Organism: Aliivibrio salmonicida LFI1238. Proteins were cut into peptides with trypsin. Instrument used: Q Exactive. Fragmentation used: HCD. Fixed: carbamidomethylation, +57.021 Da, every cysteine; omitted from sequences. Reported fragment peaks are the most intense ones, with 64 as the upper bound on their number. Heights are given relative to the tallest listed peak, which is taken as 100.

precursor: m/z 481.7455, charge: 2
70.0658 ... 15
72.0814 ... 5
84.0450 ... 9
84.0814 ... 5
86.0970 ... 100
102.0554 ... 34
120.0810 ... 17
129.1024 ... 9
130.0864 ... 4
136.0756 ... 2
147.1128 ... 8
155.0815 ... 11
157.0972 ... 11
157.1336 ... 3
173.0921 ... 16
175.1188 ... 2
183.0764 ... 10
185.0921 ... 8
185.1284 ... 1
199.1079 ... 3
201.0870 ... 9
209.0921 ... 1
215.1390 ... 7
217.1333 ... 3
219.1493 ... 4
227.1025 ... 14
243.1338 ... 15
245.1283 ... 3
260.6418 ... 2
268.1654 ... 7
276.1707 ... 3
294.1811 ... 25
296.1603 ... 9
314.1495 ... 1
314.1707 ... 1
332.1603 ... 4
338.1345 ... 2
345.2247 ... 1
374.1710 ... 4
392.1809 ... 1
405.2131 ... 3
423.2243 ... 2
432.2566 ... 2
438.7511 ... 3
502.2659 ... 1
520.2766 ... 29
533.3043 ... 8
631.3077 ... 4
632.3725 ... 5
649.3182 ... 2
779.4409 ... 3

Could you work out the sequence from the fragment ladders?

The precursor appears at m/z 481.7455 with charge 2+; its neutral mass is 961.476 Da.

The y series is read from the C-terminus and starts from water plus a proton (19.018):
y1 147.1128: +128.0950 = K
y2 294.1811: +147.0683 = F
y3 423.2243: +129.0432 = E
y4 520.2766: +97.0523 = P
y5 649.3182: +129.0416 = E
What is left from the last y ion to MH+: 313.17 = a gap, not read here

Reading the b ions from the N-terminus, with a proton (1.007) as the start:
b2 201.0870: +200.0797 = a gap consistent with A + E
b3 314.1707: +113.0837 = L/I

What the steps support is {200.0797}LEPEFK; they leave the rest open. Read L as L or I.

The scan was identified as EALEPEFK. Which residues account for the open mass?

200.0797 Da is EA, whose residues add up to 200.080.
Calculated mass 961.476 Da; observed 961.476 Da.

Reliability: confident
Ion assignments: y(1) 147.1128; y(2) 294.1811; y(3) 423.2243; y(4) 520.2766; y(4)++ 260.6418; y(5) 649.3182; b(2) 201.0870; b(3) 314.1707; y(1)-H2O 129.1024; y(1)-NH3 130.0864; y(2)-H2O 276.1707; y(3)-H2O 405.2131; y(4)-H2O 502.2659; y(5)-H2O 631.3077; b(2)-H2O 183.0764; b(3)-H2O 296.1603; a(1) 102.0554; a(2) 173.0921; int(AL-CO) 157.1336; int(AL) 185.1284; int(EP-CO) 199.1079; int(EP-H2O) 209.0921; int(LE-CO) 215.1390; int(EP) 227.1025; int(LE) 243.1338; int(PEF) 374.1710; imm P 70.0658; imm E-H2O 84.0450; imm K-NH3 84.0814; imm L/I 86.0970; imm F 120.0810
Likely interfering peptide: SPFVTSGIR (2+, m/z 482.27): y(1) 175.1188; b(2) 185.0921; b(3) 332.1603; y(3) 345.2247; y(4) 432.2566; y(5) 533.3043; y(6) 632.3725; y(7) 779.4409